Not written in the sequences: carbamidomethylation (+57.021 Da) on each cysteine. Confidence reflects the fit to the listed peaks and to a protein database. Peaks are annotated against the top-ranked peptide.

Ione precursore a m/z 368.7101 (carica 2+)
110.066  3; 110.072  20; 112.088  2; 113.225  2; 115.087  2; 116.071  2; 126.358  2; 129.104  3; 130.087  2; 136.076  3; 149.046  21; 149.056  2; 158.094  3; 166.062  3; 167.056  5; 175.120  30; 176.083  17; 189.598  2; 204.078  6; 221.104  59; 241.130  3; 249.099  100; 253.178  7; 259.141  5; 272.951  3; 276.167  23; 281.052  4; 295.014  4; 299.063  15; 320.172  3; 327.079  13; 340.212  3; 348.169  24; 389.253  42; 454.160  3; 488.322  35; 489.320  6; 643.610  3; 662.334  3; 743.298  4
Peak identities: 110.072 [H immonium], 112.088 [R-17 immonium], 158.094 [y1-17], 175.120 [y1], 221.104 [a2], 249.099 [b2], 259.141 [y2-17], 276.167 [y2], 320.172 [a3], 348.169 [b3], 389.253 [y3], 488.322 [y4]
Candidate: (-17.03)-QHVLTR - highly likely, 90%
Formula: C32H53N11O9
Monoisotopic mass: 735.4028 Da
Explained intensity: 71%
Bonds covered: 4 of 5
Neutral mass: 735.406 Da

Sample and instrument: Sample from Homo sapiens. For digestion, trypsin was used. Fragmentation used: HCD.